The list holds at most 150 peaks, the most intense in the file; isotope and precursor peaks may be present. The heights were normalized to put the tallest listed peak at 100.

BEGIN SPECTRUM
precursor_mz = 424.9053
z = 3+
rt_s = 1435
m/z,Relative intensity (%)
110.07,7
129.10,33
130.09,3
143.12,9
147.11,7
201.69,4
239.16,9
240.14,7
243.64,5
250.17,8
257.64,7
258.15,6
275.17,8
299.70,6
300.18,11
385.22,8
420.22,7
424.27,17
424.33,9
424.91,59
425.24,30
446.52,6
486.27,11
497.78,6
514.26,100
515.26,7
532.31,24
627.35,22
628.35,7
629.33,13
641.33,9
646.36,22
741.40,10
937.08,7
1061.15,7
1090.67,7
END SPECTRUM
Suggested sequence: LRDEINEKQK 0.99
Elemental formula: C53H93N17O19
Theoretical neutral mass: 1271.6834 Da
Error: +8.4 ppm
Observed mass: 1271.694 Da
Residues whose order the peaks leave open: L1-D3, E7-K8
Fragment ions:
m/z 129.10: y1-H2O
m/z 130.09: y1-NH3
m/z 147.11: y1
m/z 257.64: b4²⁺
m/z 258.15: y2-NH3
m/z 275.17: y2
m/z 385.22: b3
m/z 424.91: parent³⁺
m/z 425.24: parent³⁺ isotope
m/z 486.27: a4
m/z 514.26: b4
m/z 515.26: b4 isotope
m/z 532.31: y4
m/z 627.35: b5
m/z 628.35: b5 isotope
m/z 629.33: y5-NH3
m/z 646.36: y5
m/z 741.40: b6

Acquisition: Organism of origin: Homo sapiens. Digestion protease: trypsin. These are HCD spectra.